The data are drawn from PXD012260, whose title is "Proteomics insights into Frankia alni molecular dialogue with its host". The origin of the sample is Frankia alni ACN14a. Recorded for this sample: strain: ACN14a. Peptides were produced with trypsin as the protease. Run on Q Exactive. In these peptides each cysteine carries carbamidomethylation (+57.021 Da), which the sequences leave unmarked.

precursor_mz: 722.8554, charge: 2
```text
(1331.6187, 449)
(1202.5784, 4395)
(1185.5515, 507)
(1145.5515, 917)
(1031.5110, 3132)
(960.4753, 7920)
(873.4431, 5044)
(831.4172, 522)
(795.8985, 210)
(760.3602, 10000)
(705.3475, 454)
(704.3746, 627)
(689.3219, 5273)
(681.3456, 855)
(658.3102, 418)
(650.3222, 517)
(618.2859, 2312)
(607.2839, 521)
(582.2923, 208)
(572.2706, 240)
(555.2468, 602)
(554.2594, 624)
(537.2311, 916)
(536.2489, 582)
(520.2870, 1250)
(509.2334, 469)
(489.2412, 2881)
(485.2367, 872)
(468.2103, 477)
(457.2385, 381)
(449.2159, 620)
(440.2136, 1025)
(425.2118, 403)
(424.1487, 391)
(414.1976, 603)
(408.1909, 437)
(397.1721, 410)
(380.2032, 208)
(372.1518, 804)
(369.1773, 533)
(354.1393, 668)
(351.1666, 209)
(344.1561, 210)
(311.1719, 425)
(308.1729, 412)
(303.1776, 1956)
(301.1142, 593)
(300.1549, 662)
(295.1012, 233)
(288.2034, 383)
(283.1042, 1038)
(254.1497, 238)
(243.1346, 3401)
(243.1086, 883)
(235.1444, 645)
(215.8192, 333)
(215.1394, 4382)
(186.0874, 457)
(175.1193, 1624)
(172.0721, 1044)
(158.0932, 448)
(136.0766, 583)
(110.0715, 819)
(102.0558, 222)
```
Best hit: LEGNASLAAEGEGAR, confident, 99%
Molecular formula: C58H97N19O24
Theoretical neutral mass: 1443.6954 Da
Mass error: +0.6 ppm
Matched intensity: 80%
Backbone bonds with an ion: 12 of 14
Source protein: SSD domain-containing protein (FRAAL6779, Q0RAY7)
Position in protein: 230-244
Organism: Frankia alni
Order not shown by the fragments: G11-E12, G13-A14
Annotated peaks:
```text
(1331.6187, 449) "y(14)"
(1202.5784, 4395) "y(13)"
(1185.5515, 507) "y(13)-NH3"
(1145.5515, 917) "y(12)"
(1031.5110, 3132) "y(11)"
(960.4753, 7920) "y(10)"
(873.4431, 5044) "y(9)"
(831.4172, 522) "?"
(795.8985, 210) "?"
(760.3602, 10000) "y(8)"
(705.3475, 454) "?"
(704.3746, 627) "?"
(689.3219, 5273) "y(7)"
(681.3456, 855) "?"
(658.3102, 418) "?"
(650.3222, 517) "?"
(618.2859, 2312) "y(6)"
(607.2839, 521) "?"
(582.2923, 208) "?"
(572.2706, 240) "b(6)"
(555.2468, 602) "b(6)-NH3"
(554.2594, 624) "b(6)-H2O"
(537.2311, 916) "?"
(536.2489, 582) "?"
(520.2870, 1250) "?"
(509.2334, 469) "?"
(489.2412, 2881) "y(5)"
(485.2367, 872) "b(5)"
(468.2103, 477) "b(5)-NH3"
(457.2385, 381) "a(5)"
(449.2159, 620) "?"
(440.2136, 1025) "?"
(425.2118, 403) "?"
(424.1487, 391) "?"
(414.1976, 603) "b(4)"
(408.1909, 437) "?"
(397.1721, 410) "b(4)-NH3"
(380.2032, 208) "?"
(372.1518, 804) "int EGNA"
(369.1773, 533) "?"
(354.1393, 668) "?"
(351.1666, 209) "?"
(344.1561, 210) "?"
(311.1719, 425) "?"
(308.1729, 412) "?"
(303.1776, 1956) "y(3)"
(301.1142, 593) "int EGN"
(300.1549, 662) "b(3)"
(295.1012, 233) "?"
(288.2034, 383) "?"
(283.1042, 1038) "int EGN-H2O"
(254.1497, 238) "?"
(243.1346, 3401) "b(2)"
(243.1086, 883) "int GNA"
(235.1444, 645) "?"
(215.8192, 333) "?"
(215.1394, 4382) "a(2)"
(186.0874, 457) "int NA"
(175.1193, 1624) "y(1)"
(172.0721, 1044) "int GN"
(158.0932, 448) "y(1)-NH3"
(136.0766, 583) "?"
(110.0715, 819) "?"
(102.0558, 222) "imm. E"
```